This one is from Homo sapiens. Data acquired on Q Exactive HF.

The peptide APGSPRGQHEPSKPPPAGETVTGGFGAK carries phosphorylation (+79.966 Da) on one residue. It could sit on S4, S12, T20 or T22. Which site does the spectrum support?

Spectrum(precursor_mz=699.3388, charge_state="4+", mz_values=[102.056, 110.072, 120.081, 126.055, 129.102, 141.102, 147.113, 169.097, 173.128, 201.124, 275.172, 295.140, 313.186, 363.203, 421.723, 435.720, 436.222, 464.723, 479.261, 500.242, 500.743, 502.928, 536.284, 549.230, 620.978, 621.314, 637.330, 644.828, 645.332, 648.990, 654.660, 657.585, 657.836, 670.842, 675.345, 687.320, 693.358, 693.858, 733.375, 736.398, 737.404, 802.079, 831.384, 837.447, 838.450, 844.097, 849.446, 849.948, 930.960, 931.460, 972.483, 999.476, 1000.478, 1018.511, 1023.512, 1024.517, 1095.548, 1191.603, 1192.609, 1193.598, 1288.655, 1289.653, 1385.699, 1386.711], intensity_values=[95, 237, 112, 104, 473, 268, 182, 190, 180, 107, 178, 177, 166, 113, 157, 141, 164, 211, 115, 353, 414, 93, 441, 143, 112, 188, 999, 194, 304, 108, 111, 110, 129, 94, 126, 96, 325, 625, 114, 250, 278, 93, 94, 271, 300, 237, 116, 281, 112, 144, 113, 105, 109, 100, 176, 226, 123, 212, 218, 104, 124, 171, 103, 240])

The signal assigned to b10²⁺ at 549.230 and y18²⁺ at 849.446 is compatible with S4 and not with S12. The site that agrees with y14²⁺ at 644.828, y15²⁺ at 693.358 and y13 at 1191.603 is S4 and not T20. A fit to y7 at 637.330, y8 at 736.398 and y13 at 1191.603 is obtained with S4 and not with T22. S4 is the modified position, so the peptide reads APGS[Phospho]PRGQHEPSKPPPAGETVTGGFGAK.

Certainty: firm
Peak annotations: 102.056 E immonium, 110.072 H immonium, 120.081 F immonium, 129.102 y1-H2O, 141.102 a2, 147.113 y1, 169.097 b2, 201.124 y2-NH3, 275.172 y3, 295.140 b4-H3PO4, 313.186 PSK internal, 363.203 PPPA internal, 435.720 b9-H3PO4²⁺, 479.261 y5, 500.242 b10-H3PO4²⁺, 500.743 b10-H3PO4²⁺ M+1, 536.284 y6, 549.230 b10²⁺, 637.330 y7, 644.828 y14²⁺, 645.332 y14²⁺ M+1, 693.358 y15²⁺, 733.375 b8-H3PO4, 736.398 y8, 837.447 y9, 849.446 y18²⁺, 999.476 b10-H3PO4, 1000.478 b10-H3PO4 M+1, 1023.512 y11, 1024.517 y11 M+1, 1191.603 y13, 1192.609 y24-H2O²⁺, 1288.655 y14, 1289.653 y14 M+1, 1385.699 y15